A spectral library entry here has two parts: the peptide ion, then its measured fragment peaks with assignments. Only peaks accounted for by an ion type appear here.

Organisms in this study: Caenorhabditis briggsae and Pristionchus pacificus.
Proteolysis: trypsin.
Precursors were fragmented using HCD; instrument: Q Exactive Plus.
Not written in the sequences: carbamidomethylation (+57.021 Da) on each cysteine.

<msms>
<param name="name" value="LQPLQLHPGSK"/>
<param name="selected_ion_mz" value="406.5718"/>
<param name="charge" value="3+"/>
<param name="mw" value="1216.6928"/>
<mzs>86.097 101.071 110.072 129.103 130.087 147.113 183.149 211.144 214.155 225.124 234.144 242.150 291.167 326.191 339.203 370.209 374.707 375.203 379.208 383.714 388.219 440.257 452.288 488.783 507.266 525.279 543.807 544.298 589.348 638.362 748.408 749.396 766.421 879.504</mzs>
<intensities>100.0 5.4 6.3 9.7 3.8 6.0 28.3 13.7 3.8 13.6 2.7 26.8 2.3 4.7 10.1 1.9 2.5 3.9 2.1 1.8 23.9 4.6 2.7 33.6 1.7 6.3 2.6 3.2 4.7 7.4 3.3 4.8 14.6 8.7</intensities>
<annotation>"imm. L/I" "imm. Q" "imm. H" "y1-H2O" "y1-NH3" "y1" "internal PL-CO" "internal PL" "a2" "b2-NH3" "y2" "b2" "y3" "y9+++" "b3" "y4-H2O" "y7-H2O++" "y7-NH3++" "internal QLH" "y7++" "y4" "y8++" "b4" "y9++" "y5-H2O" "y5" "y10-H2O++" "y10-NH3++" "internal PLQLH" "y6" "y7-H2O" "y7-NH3" "y7" "y8"</annotation>
</msms>
Match confidence: near certain

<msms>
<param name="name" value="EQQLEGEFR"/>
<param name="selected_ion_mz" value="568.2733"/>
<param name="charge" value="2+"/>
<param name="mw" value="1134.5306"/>
<mzs>84.045 86.097 101.072 102.056 120.081 175.119 225.124 240.098 241.082 243.134 257.126 258.109 322.188 368.157 371.194 375.693 386.164 430.716 451.231 481.244 494.747 508.252 619.285 637.296 750.380 860.423 861.418 878.438</mzs>
<intensities>37.8 57.9 50.5 35.9 24.2 23.6 5.8 84.7 9.0 5.6 9.2 27.2 39.2 100.0 4.9 5.0 10.6 18.0 7.6 13.1 8.8 85.8 12.4 91.7 66.2 6.8 19.2 59.1</intensities>
<annotation>"imm. E-H2O" "imm. L/I" "imm. Q" "a1" "imm. F" "y1" "internal LE-H2O" "b2-H2O" "b2-NH3" "internal LE" "internal QQ" "b2" "y2" "b3-H2O" "internal QLE" "y6++" "b3" "y7-H2O++" "y3" "b4-H2O" "y8-H2O++" "y4" "y5-H2O" "y5" "y6" "y7-H2O" "y7-NH3" "y7"</annotation>
</msms>
Match confidence: near certain

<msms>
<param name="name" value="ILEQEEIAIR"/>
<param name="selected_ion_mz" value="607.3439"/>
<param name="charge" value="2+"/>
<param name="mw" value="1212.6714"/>
<mzs>84.045 86.097 101.071 102.056 175.119 199.181 215.139 227.175 240.098 241.082 243.133 258.109 259.093 288.203 356.218 359.240 371.193 420.732 429.740 472.324 485.751 494.260 500.239 542.293 550.802 601.368 613.321 712.400 730.409 840.460 841.444 858.469 969.503 987.511 1100.594</mzs>
<intensities>5.1 100.0 5.2 4.3 23.4 90.4 5.6 57.3 11.2 2.0 10.1 7.2 2.1 8.5 8.6 27.6 3.0 6.5 4.4 13.0 4.0 4.5 2.2 2.8 7.9 18.8 2.1 2.1 29.9 2.8 6.1 36.6 7.9 75.6 17.0</intensities>
<annotation>"imm. E-H2O" "imm. L/I" "imm. Q" "imm. E" "y1" "a2" "internal LE-CO" "b2" "internal EQ-H2O" "internal EE-H2O" "internal LE" "internal EQ" "internal EE" "y2" "b3" "y3" "internal LEQ" "y7-H2O++" "y7++" "y4" "y8-NH3++" "y8++" "internal LEQE" "y9-NH3++" "y9++" "y5" "b5" "y6-H2O" "y6" "y7-H2O" "y7-NH3" "y7" "y8-H2O" "y8" "y9"</annotation>
</msms>
Match confidence: near certain